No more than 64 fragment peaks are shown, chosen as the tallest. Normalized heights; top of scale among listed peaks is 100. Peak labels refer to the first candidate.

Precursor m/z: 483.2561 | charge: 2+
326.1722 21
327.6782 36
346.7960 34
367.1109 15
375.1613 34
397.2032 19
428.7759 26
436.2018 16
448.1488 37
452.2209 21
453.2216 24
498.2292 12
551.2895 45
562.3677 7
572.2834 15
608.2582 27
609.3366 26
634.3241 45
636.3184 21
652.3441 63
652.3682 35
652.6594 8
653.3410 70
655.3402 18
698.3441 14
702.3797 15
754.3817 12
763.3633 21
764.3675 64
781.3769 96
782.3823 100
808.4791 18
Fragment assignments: 397.2032 -> b4-H2O, 452.2209 -> y3, 551.2895 -> y4, 634.3241 -> y5-H2O, 652.3441 -> y5, 763.3633 -> y6-H2O, 764.3675 -> y6-NH3, 781.3769 -> y6
Potential peptides:
#1 ALETVYNR - 99%
Elemental formula: C42H68N12O14; Calculated mass: 964.4978 Da; Precursor mass error: -0.2 ppm; Explained intensity: 37%; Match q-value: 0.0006; Neutral mass: 964.498 Da; Order not shown by the fragments: A1-L2, Y6-R8

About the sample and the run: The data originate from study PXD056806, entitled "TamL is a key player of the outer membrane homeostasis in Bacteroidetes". The sample material stems from Flavobacterium johnsoniae. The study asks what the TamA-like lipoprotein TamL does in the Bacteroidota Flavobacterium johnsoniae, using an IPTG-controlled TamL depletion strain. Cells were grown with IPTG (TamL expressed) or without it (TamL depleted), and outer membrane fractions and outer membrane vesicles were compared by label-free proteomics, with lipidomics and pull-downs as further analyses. Sample details: medium: CYE medium. Digestion enzyme: trypsin. Analysis was carried out on timsTOF Pro.